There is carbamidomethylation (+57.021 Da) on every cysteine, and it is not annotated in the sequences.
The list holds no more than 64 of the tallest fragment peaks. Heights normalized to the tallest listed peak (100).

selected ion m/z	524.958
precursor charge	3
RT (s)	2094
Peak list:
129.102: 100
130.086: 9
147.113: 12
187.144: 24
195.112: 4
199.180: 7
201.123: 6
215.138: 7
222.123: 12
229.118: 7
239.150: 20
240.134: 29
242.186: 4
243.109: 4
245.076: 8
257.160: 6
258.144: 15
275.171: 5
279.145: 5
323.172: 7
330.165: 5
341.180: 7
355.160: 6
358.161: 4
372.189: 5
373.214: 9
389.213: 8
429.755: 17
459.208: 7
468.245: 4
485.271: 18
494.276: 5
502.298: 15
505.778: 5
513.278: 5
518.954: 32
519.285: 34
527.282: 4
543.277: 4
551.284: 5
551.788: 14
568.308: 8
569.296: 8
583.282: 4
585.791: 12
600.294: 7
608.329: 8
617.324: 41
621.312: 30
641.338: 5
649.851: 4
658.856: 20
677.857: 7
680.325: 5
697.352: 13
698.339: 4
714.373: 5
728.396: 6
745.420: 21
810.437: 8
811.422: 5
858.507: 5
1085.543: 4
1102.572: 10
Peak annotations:
147.113: y1
275.171: y2
389.213: y3
195.112: y3^2+
502.298: y4
617.324: y5
745.420: y6
373.214: y6^2+
858.507: y7
429.755: y7^2+
494.276: y8^2+
1102.572: y9
551.788: y9^2+
608.329: y10^2+
658.856: y11^2+
257.160: b2
649.851: b11^2+
129.102: y1-H2O
130.086: y1-NH3
258.144: y2-NH3
372.189: y3-NH3
485.271: y4-NH3
600.294: y5-NH3
728.396: y6-NH3
1085.543: y9-NH3
543.277: y9-NH3^2+
239.150: b2-H2O
240.134: b2-NH3
341.180: b3-NH3
568.308: b5-H2O
569.296: b5-NH3
697.352: b6-H2O
698.339: b6-NH3
810.437: b7-H2O
811.422: b7-NH3
527.282: b9-H2O^2+
641.338: b11-NH3^2+
518.954: parent-H2O^3+
519.285: parent-NH3^3+
187.144: int(TI-CO)
201.123: int(ID-CO)
215.138: int(TI)
229.118: int(ID)
242.186: int(LK)
243.109: int(NQ)
245.076: int(DE)
330.165: int(TID)
358.161: int(IDE)
459.208: int(TIDE)
Best hit: QKTIDELKDLNQK
Match probability: 99%
Close rivals: nothing close
Calculated mass: 1571.8519 Da
Bond coverage: 11 of 12
Protein: Kinesin heavy chain isoform 5A (KIF5A, Q12840)
Protein positions: 725-737
Residues whose order the peaks leave open: Q1-K2

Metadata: Sample organism: Homo sapiens. Sample conditions: strain: SK-N-AS; material: cell lysate; genotype: V5-KIF5A wild type; treatment: anti-V5 immunoprecipitation; time: 24 h after transfection; extract: V5 immunoprecipitate eluate; method: nanoLC C18, positive mode, DDA, Q Exactive. Enzyme: trypsin.